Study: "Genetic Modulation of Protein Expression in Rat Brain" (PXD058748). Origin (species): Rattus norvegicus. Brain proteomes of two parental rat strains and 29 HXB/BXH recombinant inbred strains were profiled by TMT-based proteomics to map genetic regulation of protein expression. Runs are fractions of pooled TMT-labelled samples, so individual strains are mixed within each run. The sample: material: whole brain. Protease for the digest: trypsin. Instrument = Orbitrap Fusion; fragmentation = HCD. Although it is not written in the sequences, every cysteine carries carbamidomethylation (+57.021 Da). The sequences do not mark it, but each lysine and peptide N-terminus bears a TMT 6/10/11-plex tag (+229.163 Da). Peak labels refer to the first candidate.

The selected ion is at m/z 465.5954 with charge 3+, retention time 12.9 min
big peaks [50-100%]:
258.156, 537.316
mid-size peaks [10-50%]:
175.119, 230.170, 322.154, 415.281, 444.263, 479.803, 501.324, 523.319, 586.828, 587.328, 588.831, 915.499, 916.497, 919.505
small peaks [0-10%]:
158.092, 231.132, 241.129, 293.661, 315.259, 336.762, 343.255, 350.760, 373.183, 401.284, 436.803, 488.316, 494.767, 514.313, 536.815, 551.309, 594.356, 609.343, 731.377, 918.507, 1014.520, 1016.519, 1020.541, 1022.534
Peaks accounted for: y(1) 175.12; y(2) 322.15; b(1) 343.26; b(2)^2+ 350.76; b(3)^2+ 415.28; b(4)^2+ 479.80; b(5)^2+ 537.32; y(1)-NH3 158.09; y(2)-CH4SO 258.16; y(3)-CH4SO 373.18; a(1) 315.26; prec-CH4SO^3+ 444.26; int KEED 731.38; tag ion 230.17
Sequences that fit: {"IKEEDM[Oxidation]R": "very strong"}
Calculated monoisotopic mass: 1393.7641 Da | Precursor mass error: +0.2 ppm | Explained intensity: 64% | Backbone bonds with an ion: 6 of 6 | Measured neutral mass: 1393.764 Da | Order not fixed by the main ion series: none